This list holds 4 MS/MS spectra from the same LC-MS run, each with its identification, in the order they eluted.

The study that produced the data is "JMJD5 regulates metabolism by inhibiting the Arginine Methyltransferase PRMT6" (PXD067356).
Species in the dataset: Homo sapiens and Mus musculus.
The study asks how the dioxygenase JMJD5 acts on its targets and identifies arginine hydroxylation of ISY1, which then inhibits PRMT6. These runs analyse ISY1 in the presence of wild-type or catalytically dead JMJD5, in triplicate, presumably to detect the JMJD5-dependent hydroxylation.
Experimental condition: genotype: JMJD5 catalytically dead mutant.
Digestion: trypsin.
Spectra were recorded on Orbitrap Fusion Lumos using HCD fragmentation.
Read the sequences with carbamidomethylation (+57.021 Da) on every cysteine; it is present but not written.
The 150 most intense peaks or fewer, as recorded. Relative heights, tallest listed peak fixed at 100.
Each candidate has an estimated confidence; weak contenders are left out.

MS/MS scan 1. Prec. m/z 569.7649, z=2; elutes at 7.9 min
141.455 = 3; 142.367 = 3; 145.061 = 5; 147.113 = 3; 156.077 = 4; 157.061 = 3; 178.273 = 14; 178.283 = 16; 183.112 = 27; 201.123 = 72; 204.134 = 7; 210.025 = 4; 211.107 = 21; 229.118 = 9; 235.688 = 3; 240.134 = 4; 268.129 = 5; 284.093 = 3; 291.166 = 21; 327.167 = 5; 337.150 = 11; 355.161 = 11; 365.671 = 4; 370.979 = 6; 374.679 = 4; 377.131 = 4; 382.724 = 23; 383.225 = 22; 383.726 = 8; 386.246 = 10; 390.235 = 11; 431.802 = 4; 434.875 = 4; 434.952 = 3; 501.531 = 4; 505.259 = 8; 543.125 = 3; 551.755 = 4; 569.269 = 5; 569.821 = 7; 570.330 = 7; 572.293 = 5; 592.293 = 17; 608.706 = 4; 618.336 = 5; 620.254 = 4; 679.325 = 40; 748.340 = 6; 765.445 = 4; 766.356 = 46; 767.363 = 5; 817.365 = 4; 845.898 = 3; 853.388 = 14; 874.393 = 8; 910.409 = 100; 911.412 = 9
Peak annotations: internal GS 145.061; y1+ 147.113; a2+ 201.123; y2+ 204.134; b2-H2O+ 211.107; b2+ 229.118; b3-H2O+ 268.129; y3+ 291.166; b4-H2O+ 355.161; y8-H2O++ 374.679; internal SSSD 377.131; y4+ 390.235; y5+ 505.259; y6+ 592.293; y7+ 679.325; y8-H2O+ 748.340; y8+ 766.356; y8+ iso1 767.363; y9+ 853.388; y10+ 910.409; y10+ iso1 911.412
Suggested sequence: EVGSSSSDVSGK
How sure: near certain
Calculated monoisotopic mass: 1137.5150 Da

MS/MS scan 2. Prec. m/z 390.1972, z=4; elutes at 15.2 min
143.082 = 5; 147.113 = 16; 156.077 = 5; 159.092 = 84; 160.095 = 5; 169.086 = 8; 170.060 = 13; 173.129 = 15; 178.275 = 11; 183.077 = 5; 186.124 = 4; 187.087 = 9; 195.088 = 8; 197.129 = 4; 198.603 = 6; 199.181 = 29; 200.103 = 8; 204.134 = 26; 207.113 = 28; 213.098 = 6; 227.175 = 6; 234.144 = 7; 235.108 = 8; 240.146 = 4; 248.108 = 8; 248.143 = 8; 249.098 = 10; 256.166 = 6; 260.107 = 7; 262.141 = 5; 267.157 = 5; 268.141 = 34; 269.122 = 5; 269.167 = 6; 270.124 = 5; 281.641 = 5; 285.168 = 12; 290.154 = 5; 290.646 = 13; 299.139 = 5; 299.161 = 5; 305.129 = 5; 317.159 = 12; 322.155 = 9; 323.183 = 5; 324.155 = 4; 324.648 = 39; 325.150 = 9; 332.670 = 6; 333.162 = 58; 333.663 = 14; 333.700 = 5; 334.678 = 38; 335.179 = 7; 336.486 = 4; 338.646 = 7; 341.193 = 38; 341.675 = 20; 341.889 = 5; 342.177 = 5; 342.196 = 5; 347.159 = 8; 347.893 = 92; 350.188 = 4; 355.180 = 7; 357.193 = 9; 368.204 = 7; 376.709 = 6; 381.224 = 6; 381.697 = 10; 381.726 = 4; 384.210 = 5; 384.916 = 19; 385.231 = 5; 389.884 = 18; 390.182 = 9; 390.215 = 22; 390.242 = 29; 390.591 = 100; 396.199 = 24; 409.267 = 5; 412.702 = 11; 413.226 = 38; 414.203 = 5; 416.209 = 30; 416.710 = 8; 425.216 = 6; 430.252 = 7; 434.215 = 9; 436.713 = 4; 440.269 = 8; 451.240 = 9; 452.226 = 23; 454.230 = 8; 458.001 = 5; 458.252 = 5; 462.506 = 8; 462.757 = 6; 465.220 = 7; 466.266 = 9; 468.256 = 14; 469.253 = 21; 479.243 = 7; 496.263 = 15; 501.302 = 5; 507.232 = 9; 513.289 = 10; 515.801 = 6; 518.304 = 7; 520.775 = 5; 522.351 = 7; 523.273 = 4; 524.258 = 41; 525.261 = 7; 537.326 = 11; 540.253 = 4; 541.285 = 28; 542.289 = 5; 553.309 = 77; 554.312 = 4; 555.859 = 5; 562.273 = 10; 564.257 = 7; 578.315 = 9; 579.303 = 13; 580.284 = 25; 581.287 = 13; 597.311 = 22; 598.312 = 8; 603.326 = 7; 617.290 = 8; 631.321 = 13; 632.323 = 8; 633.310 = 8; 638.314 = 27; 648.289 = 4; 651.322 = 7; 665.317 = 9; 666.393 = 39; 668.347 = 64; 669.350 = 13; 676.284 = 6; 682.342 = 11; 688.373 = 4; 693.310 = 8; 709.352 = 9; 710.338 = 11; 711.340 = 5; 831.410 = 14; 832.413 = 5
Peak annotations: y1+ 147.113; immonium W 159.092; immonium W iso1 160.095; y2-H2O+ 186.124; internal HG 195.088; b3-NH3++ 198.603; internal AQ 200.103; y2+ 204.134; internal YA-CO 207.113; internal YA 235.108; b4-H2O++ 262.141; b2-H2O+ 267.157; b2-NH3+ 268.141; b2+ 285.168; y5-NH3++ 290.646; y5++ 299.161; y3-H2O+ 323.183; y6++ 334.678; y6++ iso1 335.179; y3+ 341.193; b5-H2O++ 355.180; a3+ 385.231; b3-NH3+ 396.199; b3+ 413.226; y7++ 416.209; y7++ iso1 416.710; b6-H2O++ 436.713; y4-H2O+ 451.240; internal AQQH 465.220; y4+ 469.253; a4+ 513.289; b4-H2O+ 523.273; b4-NH3+ 524.258; b4-NH3+ iso1 525.261; b4+ 541.285; b4+ iso1 542.289; y5-NH3+ 580.284; y5-NH3+ iso1 581.287; y5+ 597.311; y5+ iso1 598.312; y6-NH3+ 651.322; y6+ 668.347; y6+ iso1 669.350; b5-H2O+ 709.352; b5-NH3+ 710.338; b5-NH3+ iso1 711.340; y7+ 831.410; y7+ iso1 832.413
Suggested sequence: QRQQWYAQQHGK
How sure: near certain
Calculated monoisotopic mass: 1556.7597 Da

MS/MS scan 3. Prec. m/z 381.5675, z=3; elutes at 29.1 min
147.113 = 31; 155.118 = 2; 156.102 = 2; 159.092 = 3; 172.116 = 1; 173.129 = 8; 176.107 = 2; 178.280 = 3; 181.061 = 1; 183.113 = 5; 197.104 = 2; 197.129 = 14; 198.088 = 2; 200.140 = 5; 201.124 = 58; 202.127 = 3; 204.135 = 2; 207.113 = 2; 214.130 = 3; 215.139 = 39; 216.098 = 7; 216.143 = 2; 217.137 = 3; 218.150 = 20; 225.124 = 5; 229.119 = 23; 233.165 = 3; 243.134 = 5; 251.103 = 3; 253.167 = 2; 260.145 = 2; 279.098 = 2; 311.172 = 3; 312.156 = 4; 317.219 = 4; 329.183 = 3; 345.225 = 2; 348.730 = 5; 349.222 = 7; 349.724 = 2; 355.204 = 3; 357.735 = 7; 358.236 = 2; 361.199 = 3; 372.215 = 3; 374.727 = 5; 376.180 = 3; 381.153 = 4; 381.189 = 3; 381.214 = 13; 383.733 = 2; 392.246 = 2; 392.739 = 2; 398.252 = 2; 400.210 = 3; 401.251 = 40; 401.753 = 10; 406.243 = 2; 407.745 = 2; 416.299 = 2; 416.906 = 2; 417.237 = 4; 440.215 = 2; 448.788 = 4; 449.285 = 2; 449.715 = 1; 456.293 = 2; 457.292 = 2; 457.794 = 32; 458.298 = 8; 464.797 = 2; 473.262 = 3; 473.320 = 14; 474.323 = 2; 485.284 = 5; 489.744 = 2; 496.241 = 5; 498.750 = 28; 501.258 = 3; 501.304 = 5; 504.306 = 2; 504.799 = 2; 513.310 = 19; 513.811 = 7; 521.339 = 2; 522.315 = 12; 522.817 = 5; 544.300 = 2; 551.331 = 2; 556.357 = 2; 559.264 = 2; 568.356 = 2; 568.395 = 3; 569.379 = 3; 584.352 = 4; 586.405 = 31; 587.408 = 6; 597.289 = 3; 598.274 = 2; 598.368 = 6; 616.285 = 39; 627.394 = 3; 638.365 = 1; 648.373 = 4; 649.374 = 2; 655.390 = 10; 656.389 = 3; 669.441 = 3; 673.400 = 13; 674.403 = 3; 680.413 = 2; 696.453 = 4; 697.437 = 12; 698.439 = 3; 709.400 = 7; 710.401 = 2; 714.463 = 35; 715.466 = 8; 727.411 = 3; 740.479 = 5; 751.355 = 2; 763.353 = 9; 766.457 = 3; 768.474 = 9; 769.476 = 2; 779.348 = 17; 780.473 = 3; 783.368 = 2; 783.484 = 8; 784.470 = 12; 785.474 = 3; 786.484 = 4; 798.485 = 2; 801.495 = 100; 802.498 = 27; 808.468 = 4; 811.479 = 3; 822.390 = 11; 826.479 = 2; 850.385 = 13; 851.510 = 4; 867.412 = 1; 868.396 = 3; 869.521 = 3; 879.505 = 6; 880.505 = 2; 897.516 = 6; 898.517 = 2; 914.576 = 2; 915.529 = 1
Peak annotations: y1+ 147.113; internal SQ-H2O 198.088; y2-H2O+ 200.140; a2+ 201.124; a2+ iso1 202.127; internal EL-CO 215.139; internal SQ 216.098; internal EL-CO iso1 216.143; y2+ 218.150; internal EL-H2O 225.124; b2+ 229.119; internal EL 243.134; internal LSQ-H2O 311.172; y3+ 317.219; internal LSQ 329.183; y6-NH3++ 349.222; y6-NH3++ iso1 349.724; y6++ 357.735; y6++ iso1 358.236; y7-H2O++ 392.246; y7-NH3++ 392.739; internal QLR 398.252; y7++ 401.251; y7++ iso1 401.753; y8-H2O++ 448.788; y8-H2O++ iso1 449.285; y4-NH3+ 456.293; y8++ 457.794; y8++ iso1 458.298; y4+ 473.320; y4+ iso1 474.323; internal SQLR 485.284; y9-H2O++ 513.310; y9-H2O++ iso1 513.811; y9++ 522.315; y9++ iso1 522.817; y5-NH3+ 569.379; y5+ 586.405; y5+ iso1 587.408; y6-NH3+ 697.437; y6-NH3+ iso1 698.439; y6+ 714.463; y6+ iso1 715.466; y7-H2O+ 783.484; y7-NH3+ 784.470; y7-NH3+ iso1 785.474; a7+ 798.485; y7+ 801.495; y7+ iso1 802.498; b7-H2O+ 808.468; b7+ 826.479; y8+ 914.576
Suggested sequence: VELSQLRVAK
How sure: near certain
Calculated monoisotopic mass: 1141.6819 Da
Looks chimeric with: FGRWTDYAK, charge 3, m/z 381.86; its peaks: b3+ 361.199; y3+ 381.214; y4+ 496.241; y5+ 597.289; b6+ 763.353; y6+ 783.368

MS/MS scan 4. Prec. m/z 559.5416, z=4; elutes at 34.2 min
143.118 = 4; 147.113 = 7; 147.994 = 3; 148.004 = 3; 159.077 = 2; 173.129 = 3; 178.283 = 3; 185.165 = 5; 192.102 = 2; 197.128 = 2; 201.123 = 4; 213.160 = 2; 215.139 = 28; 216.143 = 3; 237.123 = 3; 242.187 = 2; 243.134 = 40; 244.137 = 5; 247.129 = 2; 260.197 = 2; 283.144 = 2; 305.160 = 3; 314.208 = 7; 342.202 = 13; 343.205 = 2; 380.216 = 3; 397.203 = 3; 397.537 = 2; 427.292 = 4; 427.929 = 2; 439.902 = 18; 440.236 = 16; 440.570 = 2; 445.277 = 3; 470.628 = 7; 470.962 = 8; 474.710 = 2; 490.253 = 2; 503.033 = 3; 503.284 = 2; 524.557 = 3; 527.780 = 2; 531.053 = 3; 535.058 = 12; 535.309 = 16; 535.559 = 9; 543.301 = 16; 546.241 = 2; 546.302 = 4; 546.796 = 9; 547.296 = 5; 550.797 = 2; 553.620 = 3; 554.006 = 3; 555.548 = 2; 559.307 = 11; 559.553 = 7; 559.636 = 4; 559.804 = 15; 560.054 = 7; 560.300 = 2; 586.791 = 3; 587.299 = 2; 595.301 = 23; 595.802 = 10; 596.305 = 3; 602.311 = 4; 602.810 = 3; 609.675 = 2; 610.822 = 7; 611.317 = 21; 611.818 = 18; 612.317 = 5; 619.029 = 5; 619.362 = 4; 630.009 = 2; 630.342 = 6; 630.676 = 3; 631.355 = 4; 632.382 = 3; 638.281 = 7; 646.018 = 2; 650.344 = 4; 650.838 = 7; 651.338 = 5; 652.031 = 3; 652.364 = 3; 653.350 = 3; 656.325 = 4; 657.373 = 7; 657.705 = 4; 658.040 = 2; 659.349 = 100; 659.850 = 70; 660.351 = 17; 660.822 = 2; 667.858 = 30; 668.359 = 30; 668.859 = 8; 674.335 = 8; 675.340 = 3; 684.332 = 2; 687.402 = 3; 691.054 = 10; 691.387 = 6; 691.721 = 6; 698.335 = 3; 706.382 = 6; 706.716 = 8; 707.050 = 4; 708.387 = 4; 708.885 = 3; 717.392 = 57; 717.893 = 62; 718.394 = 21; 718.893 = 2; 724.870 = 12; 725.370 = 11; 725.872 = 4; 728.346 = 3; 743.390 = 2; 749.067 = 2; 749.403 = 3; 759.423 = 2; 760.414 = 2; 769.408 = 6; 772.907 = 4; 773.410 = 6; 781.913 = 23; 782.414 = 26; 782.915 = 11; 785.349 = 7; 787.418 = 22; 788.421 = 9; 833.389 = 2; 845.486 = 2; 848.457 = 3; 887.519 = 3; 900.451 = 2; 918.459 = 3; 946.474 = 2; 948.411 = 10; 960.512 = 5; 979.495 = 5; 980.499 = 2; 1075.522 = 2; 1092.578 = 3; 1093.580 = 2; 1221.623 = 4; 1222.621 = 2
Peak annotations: y1+ 147.113; b2+ 242.187; y10+++ 439.902; y10+++ iso1 440.236; y10+++ iso2 440.570; y8++ 546.302; a5+ 559.307; b5+ 587.299; y9-NH3++ 602.311; y9-NH3++ iso1 602.810; y9++ 610.822; y10-H2O++ 650.344; y10-NH3++ 650.838; y10-NH3++ iso1 651.338; b6-H2O+ 656.325; y10++ 659.349; y10++ iso1 659.850; y10++ iso2 660.351; b6+ 674.335; b6+ iso1 675.340; y11++ 724.870; y11++ iso1 725.370; y11++ iso2 725.872; a7+ 759.423; b7-H2O+ 769.408; b7+ 787.418; b7+ iso1 788.421; b8-H2O+ 900.451; b8+ 918.459; b16-NH3++ 979.495
Suggested sequence: LKTEDSLMPEEEFLRRNK
How sure: very likely
Calculated monoisotopic mass: 2234.1365 Da